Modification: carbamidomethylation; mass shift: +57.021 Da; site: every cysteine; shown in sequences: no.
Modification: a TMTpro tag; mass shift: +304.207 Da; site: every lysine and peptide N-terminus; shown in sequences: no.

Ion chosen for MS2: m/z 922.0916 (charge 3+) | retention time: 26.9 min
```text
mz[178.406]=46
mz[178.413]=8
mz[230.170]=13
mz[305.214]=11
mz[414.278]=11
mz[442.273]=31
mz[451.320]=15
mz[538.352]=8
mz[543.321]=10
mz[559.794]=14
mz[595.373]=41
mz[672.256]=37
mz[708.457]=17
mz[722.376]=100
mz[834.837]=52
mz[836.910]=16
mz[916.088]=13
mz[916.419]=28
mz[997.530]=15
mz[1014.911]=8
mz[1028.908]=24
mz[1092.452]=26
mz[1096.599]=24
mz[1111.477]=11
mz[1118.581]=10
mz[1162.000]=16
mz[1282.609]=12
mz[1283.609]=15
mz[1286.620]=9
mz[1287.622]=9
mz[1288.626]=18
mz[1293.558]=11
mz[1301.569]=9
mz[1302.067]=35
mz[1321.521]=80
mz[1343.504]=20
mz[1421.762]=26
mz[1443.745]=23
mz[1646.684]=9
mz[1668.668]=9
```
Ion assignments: y1+ at 451.320, y2+ at 538.352, y3+ at 595.373, y4+ at 708.457, y6+ at 997.530, y7+ at 1096.599, y10+ at 1443.745, y10++ at 722.376, y12++ at 836.910, y17++ at 1111.477, y18++ at 1162.000, b1+ at 442.273, b2+ at 543.321, b7+ at 1092.452, b9+ at 1321.521, b12+ at 1668.668, b12++ at 834.837, b15++ at 1028.908, a1+ at 414.278, p-H2O+++ at 916.088, p-NH3+++ at 916.419, intact tag at 305.214
Best candidate: HTGCCGDNDPIDVCEIGSK and a sodium ion in place of a proton (+21.982 Da), position not fixed by the fragments
Match confidence: probable
From protein: Inorganic pyrophosphatase (PPA1, Q15181); Protein positions: 110-128; Observed mass: 2763.253 Da

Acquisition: The specimen is from Homo sapiens. The peptides come from proteins digested with trypsin. These are HCD spectra acquired on Orbitrap Fusion Lumos.